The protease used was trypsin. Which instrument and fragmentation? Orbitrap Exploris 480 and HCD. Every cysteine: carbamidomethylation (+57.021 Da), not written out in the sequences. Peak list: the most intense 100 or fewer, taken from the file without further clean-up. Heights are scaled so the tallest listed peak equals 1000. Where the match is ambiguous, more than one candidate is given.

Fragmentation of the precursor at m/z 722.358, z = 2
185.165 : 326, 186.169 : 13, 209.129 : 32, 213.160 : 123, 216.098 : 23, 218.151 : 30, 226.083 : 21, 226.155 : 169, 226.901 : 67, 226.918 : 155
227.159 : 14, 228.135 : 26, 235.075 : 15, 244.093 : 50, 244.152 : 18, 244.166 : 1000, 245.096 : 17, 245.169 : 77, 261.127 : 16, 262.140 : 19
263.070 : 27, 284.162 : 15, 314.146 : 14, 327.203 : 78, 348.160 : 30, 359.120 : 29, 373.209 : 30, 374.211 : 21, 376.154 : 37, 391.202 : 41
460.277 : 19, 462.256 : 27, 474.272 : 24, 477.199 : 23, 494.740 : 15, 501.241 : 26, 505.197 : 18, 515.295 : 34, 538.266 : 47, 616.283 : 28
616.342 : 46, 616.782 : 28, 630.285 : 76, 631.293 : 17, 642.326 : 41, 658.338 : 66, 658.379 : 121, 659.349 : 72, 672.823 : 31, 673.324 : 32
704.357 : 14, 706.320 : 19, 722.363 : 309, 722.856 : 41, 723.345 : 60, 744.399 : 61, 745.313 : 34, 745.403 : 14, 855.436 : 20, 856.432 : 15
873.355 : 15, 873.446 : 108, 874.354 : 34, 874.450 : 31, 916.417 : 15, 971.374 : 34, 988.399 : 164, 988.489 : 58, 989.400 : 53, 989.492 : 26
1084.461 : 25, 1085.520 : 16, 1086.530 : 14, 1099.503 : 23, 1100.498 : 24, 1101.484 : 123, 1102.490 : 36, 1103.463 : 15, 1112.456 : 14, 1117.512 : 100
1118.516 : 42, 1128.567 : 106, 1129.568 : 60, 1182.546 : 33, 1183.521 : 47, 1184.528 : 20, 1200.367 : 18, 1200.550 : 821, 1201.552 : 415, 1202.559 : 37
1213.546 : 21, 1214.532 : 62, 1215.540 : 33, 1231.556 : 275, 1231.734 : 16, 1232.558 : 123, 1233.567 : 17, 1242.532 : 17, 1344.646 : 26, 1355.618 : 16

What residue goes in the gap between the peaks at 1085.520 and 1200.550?
The gap equals 115.030 and corresponds to aspartate (D), which has a residue mass of 115.027.

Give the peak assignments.
244.166 (y2), 1200.550 (b10), 1201.552 (b10 13C), 185.165 (a2), 722.363 (prec(2+)), 1231.556 (y10), 226.155 (y2-H2O), 213.160 (b2), 1232.558 (y10 13C), 873.446 (y7), 1117.512 (y9), 327.203 (b3), 245.169 (y2 13C), 1214.532 (y10-NH3), 744.399 (y6), 244.093 (internal NE), 1183.521 (b10-NH3), 616.342 (y5), 1118.516 (y9 13C), 1202.559 (b10 13C2), 515.295 (y4), 1182.546 (b10-H2O), 1215.540 (y10-NH3 13C), 673.324 (y11(2+) 13C), 672.823 (y11(2+)), 874.450 (y7 13C), 359.120 (internal NED), 616.782 (y10(2+) 13C), 616.283 (y10(2+)), 1344.646 (y11), 228.135 (internal LN), 501.241 (internal QTRD), 1100.498 (y9-H2O 13C), 1099.503 (y9-H2O), 216.098 (internal NE-CO), 1213.546 (y10-H2O), 226.083 (internal NE-H2O), 855.436 (y7-H2O), 1184.528 (b10-NH3 13C), 245.096 (internal NE 13C), 1233.567 (y10 13C2), 1085.520 (b9), 856.432 (y7-H2O 13C), 494.740 (y8(2+)), 745.403 (y6 13C), 227.159 (y2-H2O 13C), 1086.530 (b9 13C), 186.169 (a2 13C)

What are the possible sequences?
VLNEDEQTRDPK (near certain, 99%)

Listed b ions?
b2, b3, b9 and b10.

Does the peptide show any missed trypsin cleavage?
1, namely after R9.